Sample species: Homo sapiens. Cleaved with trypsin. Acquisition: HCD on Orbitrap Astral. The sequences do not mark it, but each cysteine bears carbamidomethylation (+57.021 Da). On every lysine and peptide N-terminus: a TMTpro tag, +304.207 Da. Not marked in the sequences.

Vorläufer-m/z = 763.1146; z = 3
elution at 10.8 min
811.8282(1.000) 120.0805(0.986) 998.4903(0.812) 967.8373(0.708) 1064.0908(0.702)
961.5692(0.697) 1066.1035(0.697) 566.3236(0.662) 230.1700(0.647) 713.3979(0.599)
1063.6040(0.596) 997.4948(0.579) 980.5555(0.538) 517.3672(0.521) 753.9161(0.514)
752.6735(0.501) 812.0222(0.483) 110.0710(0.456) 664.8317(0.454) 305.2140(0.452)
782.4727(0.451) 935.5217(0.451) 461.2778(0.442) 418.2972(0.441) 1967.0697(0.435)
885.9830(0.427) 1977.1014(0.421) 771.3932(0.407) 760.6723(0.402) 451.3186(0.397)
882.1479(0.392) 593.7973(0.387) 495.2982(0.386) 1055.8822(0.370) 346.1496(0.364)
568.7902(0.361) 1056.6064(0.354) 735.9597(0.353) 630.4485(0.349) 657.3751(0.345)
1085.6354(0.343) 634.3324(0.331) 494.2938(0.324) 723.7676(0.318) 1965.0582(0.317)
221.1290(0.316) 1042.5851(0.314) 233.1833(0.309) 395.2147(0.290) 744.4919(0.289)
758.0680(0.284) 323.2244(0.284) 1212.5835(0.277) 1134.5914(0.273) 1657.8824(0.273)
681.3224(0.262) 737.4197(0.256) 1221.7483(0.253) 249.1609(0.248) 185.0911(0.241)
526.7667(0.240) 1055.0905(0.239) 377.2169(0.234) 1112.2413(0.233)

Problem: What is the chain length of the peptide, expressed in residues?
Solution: It has 14 residues.

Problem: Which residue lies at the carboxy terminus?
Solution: Lysine (K).

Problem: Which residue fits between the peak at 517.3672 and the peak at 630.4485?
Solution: Here the gap is 113.0813, a match for leucine or isoleucine (L/I) with its residue mass of 113.0841.

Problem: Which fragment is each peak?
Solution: 451.3186: y1 +K; 782.4727: y4 +PYA; 1085.6354: y6 +FR; 657.3751: y8^2 +EV; 1657.8824: y11 +NTE; 885.9830: y12^2 +I; 935.5217: y13^2 +V; 418.2972: b1 +L; 517.3672: b2 +V; 630.4485: b3 +I; 744.4919: b4 +N; 461.2778: y5-NH3^2; 120.0805: immonium F; 305.2140: whole tag

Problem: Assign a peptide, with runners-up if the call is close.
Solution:
  LVINTEEVFRPYAK | high